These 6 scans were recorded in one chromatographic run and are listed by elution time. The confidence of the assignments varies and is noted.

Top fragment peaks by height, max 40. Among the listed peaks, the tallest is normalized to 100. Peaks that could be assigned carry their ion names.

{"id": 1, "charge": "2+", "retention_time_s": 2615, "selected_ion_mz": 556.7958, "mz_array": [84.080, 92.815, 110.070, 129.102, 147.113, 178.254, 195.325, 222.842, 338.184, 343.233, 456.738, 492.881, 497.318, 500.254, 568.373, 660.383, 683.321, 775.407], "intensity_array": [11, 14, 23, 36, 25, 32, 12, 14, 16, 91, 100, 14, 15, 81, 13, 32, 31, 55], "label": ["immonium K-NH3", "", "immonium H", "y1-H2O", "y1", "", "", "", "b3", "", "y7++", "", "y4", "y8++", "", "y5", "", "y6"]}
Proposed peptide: ISHDYPRPK
Reliability: 0.99
Cleavages seen: 6 of 8
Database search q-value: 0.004

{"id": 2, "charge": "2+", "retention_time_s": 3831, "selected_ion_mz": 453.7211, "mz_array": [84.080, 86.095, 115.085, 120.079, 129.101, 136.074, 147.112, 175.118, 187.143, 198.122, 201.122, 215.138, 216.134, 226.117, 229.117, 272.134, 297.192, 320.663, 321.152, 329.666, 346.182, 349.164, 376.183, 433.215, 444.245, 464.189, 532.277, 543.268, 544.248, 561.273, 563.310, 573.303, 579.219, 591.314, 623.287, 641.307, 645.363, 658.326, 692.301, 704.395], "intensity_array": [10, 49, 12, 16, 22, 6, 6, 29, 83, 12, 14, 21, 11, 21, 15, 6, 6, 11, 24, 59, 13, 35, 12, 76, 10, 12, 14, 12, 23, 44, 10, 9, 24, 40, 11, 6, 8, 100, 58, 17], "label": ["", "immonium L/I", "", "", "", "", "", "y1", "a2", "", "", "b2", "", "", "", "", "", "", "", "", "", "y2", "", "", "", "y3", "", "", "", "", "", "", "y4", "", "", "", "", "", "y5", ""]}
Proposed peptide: TLLDDC[+71.0371]R
Reliability: 0.90

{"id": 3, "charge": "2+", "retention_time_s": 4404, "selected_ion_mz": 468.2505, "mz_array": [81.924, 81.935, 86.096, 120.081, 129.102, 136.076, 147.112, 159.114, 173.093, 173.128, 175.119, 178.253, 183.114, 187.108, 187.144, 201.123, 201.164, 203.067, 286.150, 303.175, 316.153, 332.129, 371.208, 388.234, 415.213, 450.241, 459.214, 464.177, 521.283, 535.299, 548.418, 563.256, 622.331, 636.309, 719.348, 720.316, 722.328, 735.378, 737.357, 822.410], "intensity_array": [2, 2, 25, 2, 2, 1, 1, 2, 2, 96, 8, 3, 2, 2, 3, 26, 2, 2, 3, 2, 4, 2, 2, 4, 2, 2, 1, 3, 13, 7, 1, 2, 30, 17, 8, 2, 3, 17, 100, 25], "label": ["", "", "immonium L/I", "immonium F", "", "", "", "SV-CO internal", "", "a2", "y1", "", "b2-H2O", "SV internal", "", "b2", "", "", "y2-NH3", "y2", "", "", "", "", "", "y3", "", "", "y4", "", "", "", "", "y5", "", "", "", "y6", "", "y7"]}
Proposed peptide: ISVDAFQR
Reliability: 0.99
Cleavages seen: 7 of 7
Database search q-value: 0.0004

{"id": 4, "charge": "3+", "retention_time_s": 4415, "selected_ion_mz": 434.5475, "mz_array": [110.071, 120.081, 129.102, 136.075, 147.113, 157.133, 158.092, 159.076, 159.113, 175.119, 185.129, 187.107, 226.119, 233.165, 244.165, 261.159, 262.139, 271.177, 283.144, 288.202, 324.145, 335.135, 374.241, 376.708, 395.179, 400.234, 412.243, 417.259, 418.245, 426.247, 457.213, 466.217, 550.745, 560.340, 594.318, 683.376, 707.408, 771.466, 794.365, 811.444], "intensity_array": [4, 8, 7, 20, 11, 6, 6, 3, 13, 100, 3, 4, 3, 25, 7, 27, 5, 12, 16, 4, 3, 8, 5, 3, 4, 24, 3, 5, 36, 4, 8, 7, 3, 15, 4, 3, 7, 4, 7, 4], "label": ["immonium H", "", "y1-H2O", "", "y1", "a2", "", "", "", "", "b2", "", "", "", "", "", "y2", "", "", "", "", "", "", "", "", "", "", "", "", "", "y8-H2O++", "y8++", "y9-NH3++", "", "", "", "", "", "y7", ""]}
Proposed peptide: LAWHTSGTWDK
Reliability: 0.90
Cleavages seen: 5 of 10
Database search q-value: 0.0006

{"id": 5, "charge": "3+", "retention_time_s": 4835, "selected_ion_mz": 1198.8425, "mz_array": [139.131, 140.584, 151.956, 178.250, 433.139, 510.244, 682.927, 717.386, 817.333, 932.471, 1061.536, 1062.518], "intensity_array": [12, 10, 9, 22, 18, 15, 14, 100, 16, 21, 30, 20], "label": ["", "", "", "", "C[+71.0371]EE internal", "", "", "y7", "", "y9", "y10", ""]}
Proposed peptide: VAC[+71.0371]EEIDVDDELNNEDETGENEENTPSSSAIR
Reliability: 0.60

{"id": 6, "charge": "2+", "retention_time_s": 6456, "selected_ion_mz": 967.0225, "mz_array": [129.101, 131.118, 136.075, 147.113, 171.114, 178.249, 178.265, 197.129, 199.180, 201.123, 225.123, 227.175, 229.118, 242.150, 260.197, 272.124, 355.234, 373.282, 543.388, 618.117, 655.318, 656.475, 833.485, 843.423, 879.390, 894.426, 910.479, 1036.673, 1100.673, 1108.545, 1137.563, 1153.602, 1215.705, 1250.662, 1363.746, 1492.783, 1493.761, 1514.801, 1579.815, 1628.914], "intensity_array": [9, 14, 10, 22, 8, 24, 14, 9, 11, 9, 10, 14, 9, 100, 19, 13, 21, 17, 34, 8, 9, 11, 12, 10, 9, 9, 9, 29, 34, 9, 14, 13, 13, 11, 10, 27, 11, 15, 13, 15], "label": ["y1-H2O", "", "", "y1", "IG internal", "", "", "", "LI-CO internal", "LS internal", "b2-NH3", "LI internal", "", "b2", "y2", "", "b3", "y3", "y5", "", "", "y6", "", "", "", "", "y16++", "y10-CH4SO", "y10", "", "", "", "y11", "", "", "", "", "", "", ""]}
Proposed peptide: LQLSEM(+15.99)DPSM(+15.99)LIGILIK
Reliability: 0.99
Cleavages seen: 10 of 16
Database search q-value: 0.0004

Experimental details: Sample conditions: organism: Saccharomyces cerevisiae. Proteins were digested with trypsin. Acquired with HCD fragmentation.